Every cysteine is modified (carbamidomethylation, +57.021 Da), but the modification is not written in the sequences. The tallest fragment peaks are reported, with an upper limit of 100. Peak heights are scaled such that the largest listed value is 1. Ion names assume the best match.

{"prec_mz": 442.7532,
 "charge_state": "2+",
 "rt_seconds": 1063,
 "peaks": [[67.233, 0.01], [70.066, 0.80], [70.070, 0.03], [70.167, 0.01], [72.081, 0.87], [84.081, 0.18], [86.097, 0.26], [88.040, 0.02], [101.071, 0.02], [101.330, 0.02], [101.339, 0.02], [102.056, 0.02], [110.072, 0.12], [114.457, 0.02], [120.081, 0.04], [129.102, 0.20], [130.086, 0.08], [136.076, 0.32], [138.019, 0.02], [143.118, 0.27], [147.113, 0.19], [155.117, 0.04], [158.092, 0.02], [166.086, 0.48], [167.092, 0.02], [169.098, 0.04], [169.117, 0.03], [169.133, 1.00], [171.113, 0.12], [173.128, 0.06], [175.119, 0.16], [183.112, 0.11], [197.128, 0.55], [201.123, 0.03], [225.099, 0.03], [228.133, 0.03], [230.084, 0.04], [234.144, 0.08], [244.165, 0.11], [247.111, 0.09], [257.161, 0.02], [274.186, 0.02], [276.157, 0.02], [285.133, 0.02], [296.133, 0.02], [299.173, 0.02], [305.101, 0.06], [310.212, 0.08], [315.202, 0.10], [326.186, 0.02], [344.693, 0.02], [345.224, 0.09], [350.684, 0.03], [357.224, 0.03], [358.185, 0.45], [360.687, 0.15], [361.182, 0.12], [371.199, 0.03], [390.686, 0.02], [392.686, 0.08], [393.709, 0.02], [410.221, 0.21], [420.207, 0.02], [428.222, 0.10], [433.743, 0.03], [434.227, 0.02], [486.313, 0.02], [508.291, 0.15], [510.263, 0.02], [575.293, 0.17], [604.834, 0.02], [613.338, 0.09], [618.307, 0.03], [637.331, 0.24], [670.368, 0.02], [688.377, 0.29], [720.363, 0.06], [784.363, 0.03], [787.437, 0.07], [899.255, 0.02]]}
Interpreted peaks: 147.113 is y1, 234.144 is y2, 371.199 is y3, 428.222 is y4, 575.293 is y5, 688.377 is y6, 344.693 is y6(2+), 787.437 is y7, 197.128 is b2, 310.212 is b3, 326.186 is b6(2+), 129.102 is y1-18, 130.086 is y1-17, 670.368 is y6-18, 169.133 is a2, 433.743 is p-18(2+), 225.099 is internal HS, 70.066 is Imm-P, 72.081 is Imm-V, 84.081 is Imm-K-17, 86.097 is Imm-L/I, 110.072 is Imm-H, 120.081 is Imm-F
Possible sequences: {"PVIFGHSK": "99%"}
Modified residues: none; Backbone bonds with an ion: 7 of 7; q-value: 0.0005; Source protein: Glucosidase II subunit alpha (PSYICH_LOCUS11686, A0A9P0D693); Species: Psylliodes chrysocephalus; Observed mass: 883.492 Da

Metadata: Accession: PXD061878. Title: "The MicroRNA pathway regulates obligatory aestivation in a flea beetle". The sample material stems from Psylliodes chrysocephalus. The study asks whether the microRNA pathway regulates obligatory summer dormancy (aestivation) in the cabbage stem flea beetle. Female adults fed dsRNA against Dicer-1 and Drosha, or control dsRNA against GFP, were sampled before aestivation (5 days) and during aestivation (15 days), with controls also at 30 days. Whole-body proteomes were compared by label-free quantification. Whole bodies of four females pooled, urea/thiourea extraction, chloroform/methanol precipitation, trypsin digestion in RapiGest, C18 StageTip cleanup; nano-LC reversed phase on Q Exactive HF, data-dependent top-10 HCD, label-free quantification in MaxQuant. Conditions of this sample: material: whole body, adult females (pool of 4). Digestion enzyme: trypsin. Peptide fragmentation: HCD.